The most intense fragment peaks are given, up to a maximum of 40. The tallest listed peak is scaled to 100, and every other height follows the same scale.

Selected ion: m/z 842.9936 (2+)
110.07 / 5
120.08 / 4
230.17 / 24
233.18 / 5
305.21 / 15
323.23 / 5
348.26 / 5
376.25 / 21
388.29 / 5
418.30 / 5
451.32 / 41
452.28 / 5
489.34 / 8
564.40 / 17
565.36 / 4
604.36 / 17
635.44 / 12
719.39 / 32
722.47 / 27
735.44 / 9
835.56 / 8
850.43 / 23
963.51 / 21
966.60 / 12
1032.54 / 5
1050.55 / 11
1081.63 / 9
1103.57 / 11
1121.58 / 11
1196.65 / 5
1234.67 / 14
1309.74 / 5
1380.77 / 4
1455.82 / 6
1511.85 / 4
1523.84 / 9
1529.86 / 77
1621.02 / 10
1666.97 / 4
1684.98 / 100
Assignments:
- 451.32: y1
- 564.40: y2
- 635.44: y3
- 722.47: y4
- 835.56: y5
- 966.60: y6
- 1081.63: y7
- 1196.65: y8
- 1309.74: y9
- 376.25: b1
- 489.34: b2
- 604.36: b3
- 719.39: b4
- 850.43: b5
- 963.51: b6
- 1050.55: b7
- 1121.58: b8
- 1234.67: b9
- 1032.54: b7-H2O
- 1103.57: b8-H2O
- 348.26: a1
- 1684.98: precursor
- 305.21: intact tag
Hits:
1. (tmtpro)-ALDDMISALK(tmtpro) (99%)
Mods: a TMTpro tag on the N-terminus and a TMTpro tag on K10; Calculated monoisotopic mass: 1683.9726 Da; Error: +0.0 ppm; Intensity explained: 70%; Bond coverage: 9 of 9; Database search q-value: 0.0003; From protein: T-complex protein 1 subunit gamma (CCT3, A0A9F2R7C2); Location: 129-138; Species: Python bivittatus; Order taken from the database: none

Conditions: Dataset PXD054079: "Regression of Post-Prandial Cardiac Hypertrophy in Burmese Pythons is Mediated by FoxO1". Sample organism: Python bivittatus. The sample: material: heart ventricle tissue; mixed: pooled feeding timepoints (TMT multiplex). Protein cleavage by trypsin. Acquisition was done on Q Exactive HF-X. Fragment m/z values are singly charged equivalents where a charge could be assigned, and as recorded otherwise.